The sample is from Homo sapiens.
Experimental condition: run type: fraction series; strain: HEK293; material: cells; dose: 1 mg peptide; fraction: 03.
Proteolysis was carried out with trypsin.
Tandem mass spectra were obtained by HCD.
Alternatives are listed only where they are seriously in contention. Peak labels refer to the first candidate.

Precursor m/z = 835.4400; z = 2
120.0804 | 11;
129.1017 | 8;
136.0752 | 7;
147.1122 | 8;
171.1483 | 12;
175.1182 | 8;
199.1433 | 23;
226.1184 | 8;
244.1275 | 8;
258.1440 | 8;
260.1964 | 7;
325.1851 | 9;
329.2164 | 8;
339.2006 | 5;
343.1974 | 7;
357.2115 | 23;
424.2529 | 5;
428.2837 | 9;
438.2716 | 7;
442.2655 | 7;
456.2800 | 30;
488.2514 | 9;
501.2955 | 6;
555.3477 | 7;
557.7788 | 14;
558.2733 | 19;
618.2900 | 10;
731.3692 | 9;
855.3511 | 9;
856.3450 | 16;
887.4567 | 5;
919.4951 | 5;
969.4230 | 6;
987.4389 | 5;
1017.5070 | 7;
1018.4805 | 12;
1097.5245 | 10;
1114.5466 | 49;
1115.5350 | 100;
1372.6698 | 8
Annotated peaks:
m/z 147.1122: y1 +K
m/z 260.1964: y2 +L
m/z 1018.4805: y9
m/z 1115.5350: y10 +P
m/z 558.2733: y10(2+)
m/z 1372.6698: y13 +SGL
m/z 199.1433: b2 +VV
m/z 442.2655: b5 +VSG
m/z 555.3477: b6 +L
m/z 129.1017: y1-H2O
m/z 357.2115: y3-H2O
m/z 1097.5245: y10-H2O
m/z 424.2529: b5-H2O
m/z 171.1483: a2
m/z 226.1184: int(VSG-H2O)
m/z 244.1275: int(VSG)
m/z 258.1440: int(SGL)
m/z 343.1974: int(VVSG)
Proposed sequence: VVVSGLPPSGSWQ[Deamidated]DLK
ID confidence: probable, 90%
PTMs: deamidation on Q13
Elemental formula: C76H120N18O24
Theoretical neutral mass: 1668.8723 Da
Precursor mass error: -4.1 ppm
Explained intensity: 53%
Taxon: Homo sapiens